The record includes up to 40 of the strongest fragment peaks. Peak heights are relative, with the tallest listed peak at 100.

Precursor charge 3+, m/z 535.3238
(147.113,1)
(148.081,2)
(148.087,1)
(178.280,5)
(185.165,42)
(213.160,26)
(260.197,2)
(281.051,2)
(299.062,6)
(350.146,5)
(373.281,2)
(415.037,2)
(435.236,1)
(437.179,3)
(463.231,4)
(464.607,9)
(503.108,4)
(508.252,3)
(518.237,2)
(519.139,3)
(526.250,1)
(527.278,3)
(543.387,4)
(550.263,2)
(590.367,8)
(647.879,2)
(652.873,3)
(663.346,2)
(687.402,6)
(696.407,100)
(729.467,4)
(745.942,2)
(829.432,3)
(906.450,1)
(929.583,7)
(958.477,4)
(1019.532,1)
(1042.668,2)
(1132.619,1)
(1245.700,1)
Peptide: LVPDHISLWGLLLK
Confidence: 0.99
Other candidates: none
Elemental formula: C78H126N18O18 | Calculated monoisotopic mass: 1602.9497 Da | Error: -0.1 ppm | Share of listed intensity explained: 81% | Backbone bonds with an ion: 11 of 13 | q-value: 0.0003 | From protein: Probable tartrate dehydrogenase/decarboxylase (ycsA, P42958) | Measured neutral mass: 1602.950 Da | Order not shown by the fragments: S7-L8, G10-L11
What each peak is:
ion	m/z
y1	147.113
a2	185.165
b2	213.160
y2	260.197
int PDH	350.146
y3	373.281
int PDHI	463.231
y12+++	464.607
y5	543.387
int PDHIS	550.263
y10++	590.367
y11++	647.879
int PDHISL	663.346
y12-H2O++	687.402
y12++	696.407
y6	729.467
y13++	745.942
y8	929.583
y9	1042.668

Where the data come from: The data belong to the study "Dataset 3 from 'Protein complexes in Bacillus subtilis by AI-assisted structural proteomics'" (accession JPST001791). Source species: Bacillus subtilis subsp. subtilis str. 168. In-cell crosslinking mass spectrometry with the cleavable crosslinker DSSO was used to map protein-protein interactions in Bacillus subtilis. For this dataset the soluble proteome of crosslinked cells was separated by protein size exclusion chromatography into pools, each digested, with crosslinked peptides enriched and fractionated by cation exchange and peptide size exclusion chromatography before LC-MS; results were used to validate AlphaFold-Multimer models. Cells crosslinked in suspension with DSSO, lysed; soluble proteome fractionated by protein SEC into pools; tryptic digestion; crosslinked peptides enriched by SCX and separated by peptide SEC; Orbitrap Fusion Lumos or Q Exactive HF LC-MS/MS. Recorded for this sample: strain: 168; material: cells, soluble proteome; treatment: in-cell crosslinking with DSSO; extract: crosslinked peptides enriched by cation exchange and size exclusion chromatography. Proteins were proteolysed with trypsin. Instrument used: Orbitrap Fusion Lumos.